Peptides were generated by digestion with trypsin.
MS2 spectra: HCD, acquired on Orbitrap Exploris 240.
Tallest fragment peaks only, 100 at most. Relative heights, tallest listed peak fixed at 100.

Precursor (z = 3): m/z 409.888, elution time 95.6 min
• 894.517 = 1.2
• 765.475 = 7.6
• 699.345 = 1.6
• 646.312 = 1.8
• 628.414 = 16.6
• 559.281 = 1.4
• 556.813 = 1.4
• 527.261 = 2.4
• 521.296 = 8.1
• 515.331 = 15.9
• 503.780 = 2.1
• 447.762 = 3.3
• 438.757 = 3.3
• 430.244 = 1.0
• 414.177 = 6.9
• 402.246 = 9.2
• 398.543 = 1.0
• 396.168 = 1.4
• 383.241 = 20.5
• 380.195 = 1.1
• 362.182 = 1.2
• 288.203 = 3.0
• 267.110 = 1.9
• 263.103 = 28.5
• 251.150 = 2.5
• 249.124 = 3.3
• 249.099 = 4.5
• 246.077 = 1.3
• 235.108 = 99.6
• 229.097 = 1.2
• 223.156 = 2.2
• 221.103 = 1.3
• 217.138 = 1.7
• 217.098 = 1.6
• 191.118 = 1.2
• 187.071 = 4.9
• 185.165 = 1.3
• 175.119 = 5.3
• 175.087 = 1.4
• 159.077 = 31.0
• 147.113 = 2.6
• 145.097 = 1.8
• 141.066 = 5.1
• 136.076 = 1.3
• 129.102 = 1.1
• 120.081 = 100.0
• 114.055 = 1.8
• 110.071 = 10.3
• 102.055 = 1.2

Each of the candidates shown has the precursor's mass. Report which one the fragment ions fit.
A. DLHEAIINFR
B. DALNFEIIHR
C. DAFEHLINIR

DAFEHLINIR, choice C. Series b and y, matched ions: 2 for A, 4 for B and 12 for C.

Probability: 99%
Peak assignments: 102.055 (imm(E)) | 110.071 (imm(H)) | 120.081 (imm(F)) | 159.077 (a2) | 175.119 (y1) | 187.071 (b2) | 223.156 (internal-HL-28) | 249.099 (internal-EH-18) | 251.150 (internal-HL) | 267.110 (internal-EH) | 288.203 (y2) | 362.182 (internal-EHL-18) | 380.195 (internal-EHL) | 383.241 (y6^2) | 396.168 (internal-FEH-18) | 402.246 (y3) | 414.177 (internal-FEH) | 438.757 (y7-18^2) | 447.762 (y7^2) | 515.331 (y4) | 521.296 (y8^2) | 527.261 (internal-FEHL) | 556.813 (y9^2) | 628.414 (y5) | 765.475 (y6) | 894.517 (y7)